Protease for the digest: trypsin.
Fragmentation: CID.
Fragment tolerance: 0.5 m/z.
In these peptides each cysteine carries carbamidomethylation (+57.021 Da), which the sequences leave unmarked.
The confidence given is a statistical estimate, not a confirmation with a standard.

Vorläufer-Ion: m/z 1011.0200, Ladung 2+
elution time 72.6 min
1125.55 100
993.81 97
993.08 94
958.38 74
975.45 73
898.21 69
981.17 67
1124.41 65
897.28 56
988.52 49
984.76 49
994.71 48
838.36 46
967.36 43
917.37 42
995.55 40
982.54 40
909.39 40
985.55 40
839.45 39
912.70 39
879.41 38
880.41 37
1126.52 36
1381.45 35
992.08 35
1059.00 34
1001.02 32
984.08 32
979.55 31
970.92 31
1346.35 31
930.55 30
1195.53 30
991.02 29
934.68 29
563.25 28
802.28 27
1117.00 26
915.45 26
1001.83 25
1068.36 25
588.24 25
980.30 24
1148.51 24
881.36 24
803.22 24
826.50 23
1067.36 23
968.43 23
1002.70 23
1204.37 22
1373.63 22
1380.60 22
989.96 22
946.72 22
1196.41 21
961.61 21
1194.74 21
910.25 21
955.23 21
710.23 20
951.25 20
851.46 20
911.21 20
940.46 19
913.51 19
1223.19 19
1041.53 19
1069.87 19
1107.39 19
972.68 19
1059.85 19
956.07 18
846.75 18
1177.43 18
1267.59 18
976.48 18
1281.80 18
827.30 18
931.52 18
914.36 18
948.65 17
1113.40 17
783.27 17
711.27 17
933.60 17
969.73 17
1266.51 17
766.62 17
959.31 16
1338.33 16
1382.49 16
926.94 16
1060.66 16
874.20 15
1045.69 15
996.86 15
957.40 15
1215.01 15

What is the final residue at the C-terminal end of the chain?
Lysine [K].

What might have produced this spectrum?
IIDWINAAGGTAGAFDVTTK
Assignment confidence: 0.99
Competing matches: none found

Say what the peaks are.
563.25 (y5), 710.23 (y6), 826.50 (b7), 838.36 (y8), 879.41 (b8-H2O), 897.28 (b8), 909.39 (y9), 910.25 (y9+i), 1067.36 (y11), 1124.41 (y12), 1195.53 (y13), 1196.41 (y13+i), 1266.51 (y14), 1380.60 (y15)

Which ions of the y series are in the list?
y5, y6, y8, y9, y11, y12, y13, y14 and y15.

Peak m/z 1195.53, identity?
At m/z 1195.53: y13, corresponding to the last 13 residues (AGGTAGAFDVTTK), charge 1+.

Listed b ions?
b7 and b8.